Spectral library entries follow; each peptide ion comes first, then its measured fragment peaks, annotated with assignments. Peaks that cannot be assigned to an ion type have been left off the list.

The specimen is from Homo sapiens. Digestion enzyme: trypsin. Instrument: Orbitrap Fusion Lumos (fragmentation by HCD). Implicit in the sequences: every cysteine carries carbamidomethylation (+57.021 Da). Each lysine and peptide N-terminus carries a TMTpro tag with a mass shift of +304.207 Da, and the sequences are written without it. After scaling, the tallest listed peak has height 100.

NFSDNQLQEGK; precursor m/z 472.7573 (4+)
    120.08	63 immonium F
    203.07	4 internal-SD
    226.16	11 y1++
    230.08	11 internal-DN
    242.15	4 internal-QL
    243.11	9 internal-NQ
    254.67	8 y2++
    258.11	3 internal-QE
    305.21	23 intact tag
    317.11	4 internal-SDN
    358.14	10 internal-DNQ
    374.22	6 y4-H2O++
    391.26	9 a1
    419.26	100 b1
    445.17	4 internal-SDNQ
    451.32	27 y1
    508.34	57 y2
    538.33	14 a2
    566.33	48 b2
    619.37	10 y3-H2O
    635.35	3 b3-H2O
    637.38	38 y3
    653.36	13 b3
    747.43	3 y4-H2O
    748.42	12 y4-NH3
    765.44	13 y4
    768.38	18 b4
    878.53	6 y5
    882.43	7 b5
    1010.48	6 b6
Assignment confidence: 99%

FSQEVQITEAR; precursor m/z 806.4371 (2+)
    158.09	8 y1-NH3
    175.12	53 y1
    229.13	17 y2-NH3
    246.16	96 y2
    305.21	21 intact tag
    375.20	8 y3
    424.29	28 a1
    452.28	55 b1
    459.22	11 y4-NH3
    476.25	20 y4
    539.32	19 b2
    589.33	17 y5
    667.37	23 b3
    717.39	21 y6
    768.42	8 a4
    796.42	71 b4
    797.43	28 p-H2O++
    816.46	58 y7
    867.49	6 a5
    895.48	63 b5
    945.50	24 y8
    1023.54	70 b6
    1073.56	21 y9
    1136.63	25 b7
    1160.59	100 y10
    1237.68	12 b8
    1348.71	9 b9-H2O
    1366.71	19 b9
Assignment confidence: 99%

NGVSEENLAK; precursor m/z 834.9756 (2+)
    305.21	29 intact tag
    391.26	7 a1
    419.26	43 b1
    451.32	100 y1
    476.28	34 b2
    522.36	74 y2
    547.35	32 a3
    575.35	65 b3
    635.44	36 y3
    662.38	26 b4
    732.46	5 y4-NH3
    749.48	41 y4
    763.43	8 a5
    773.41	6 b5-H2O
    791.42	38 b5
    825.97	38 p-H2O++
    826.46	82 p-NH3++
    860.52	6 y5-H2O
    878.53	31 y5
    892.47	7 a6
    920.46	54 b6
    1006.51	8 a7
    1007.57	19 y6
    1017.48	6 b7-NH3
    1034.51	86 b7
    1076.59	5 y7-H2O
    1094.60	70 y7
    1119.60	18 a8
    1129.58	5 b8-H2O
    1130.57	6 b8-NH3
    1147.59	86 b8
    1193.67	10 y8
    1201.60	9 b9-NH3
    1218.63	77 b9
    1250.69	38 y9
Assignment confidence: 99%

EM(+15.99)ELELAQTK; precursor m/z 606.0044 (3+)
    200.10	4 internal-AQ
    215.14	6 internal-EL-CO
    243.13	11 internal-EL
    305.21	13 intact tag
    331.71	11 y3-H2O++
    367.23	4 y4-H2O++
    434.26	10 b1
    451.32	59 y1
    534.36	6 y2-H2O
    552.37	62 y2
    581.29	15 b2
    646.34	8 b3-CH4SO
    662.42	14 y3-H2O
    663.40	17 y3-NH3
    680.43	28 y3
    682.34	13 a3
    710.33	87 b3
    733.45	8 y4-H2O
    734.44	5 y4-NH3
    751.46	25 y4
    759.42	6 b4-CH4SO
    795.42	4 a4
    823.42	26 b4
    864.55	4 y5
    888.46	20 b5-CH4SO
    924.46	5 a5
    952.46	100 b5
    1001.55	6 b6-CH4SO
    1065.54	15 b6
    1072.58	3 b7-CH4SO
    1136.58	9 b7
Assignment confidence: 99%

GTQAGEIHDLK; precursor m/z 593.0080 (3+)
    110.07	44 immonium H
    187.07	5 internal-GE
    223.16	3 internal-IH-CO
    251.15	6 internal-IH
    253.09	20 internal-HD
    258.11	3 internal-AGE
    305.21	5 intact tag
    362.24	4 b1
    366.18	8 internal-IHD
    399.74	3 y4-H2O++
    408.75	45 y4++
    451.32	40 y1
    463.28	6 b2
    465.29	6 y5++
    549.80	8 b8++
    563.35	3 a3
    564.40	50 y2
    587.01	3 p-H2O+++
    587.34	5 p-NH3+++
    591.34	21 b3
    607.31	27 b9++
    634.38	3 a4
    662.38	18 b4
    663.85	3 b10++
    664.35	3 b10++ M+1
    679.43	67 y3
    719.40	23 b5
    816.49	33 y4
    820.45	13 a6
    848.44	100 b6
    929.57	6 y5
    933.53	8 a7
    961.53	43 b7
    1115.64	5 y7
    1186.67	3 y8
    1213.61	4 b9
Assignment confidence: 99%

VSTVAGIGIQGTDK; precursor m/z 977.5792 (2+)
    305.21	40 intact tag
    376.29	32 a1
    404.28	89 b1
    451.32	96 y1
    491.32	29 b2
    566.35	29 y2
    592.36	44 b3
    663.43	15 a4
    667.39	15 y3
    673.42	18 b4-H2O
    691.43	72 b4
    724.42	61 y4
    762.47	70 b5
    819.49	66 b6
    835.45	18 y5-NH3
    852.47	45 y5
    932.57	57 b7
    965.56	12 y6
    968.57	27 p-H2O++
    989.60	50 b8
    1022.58	100 y7
    1102.68	30 b9
    1135.66	16 y8
    1192.68	64 y9
    1230.74	23 b10
    1263.72	77 y10
    1463.84	16 y12
    1503.83	20 b13
    1550.87	52 y13
Assignment confidence: 99%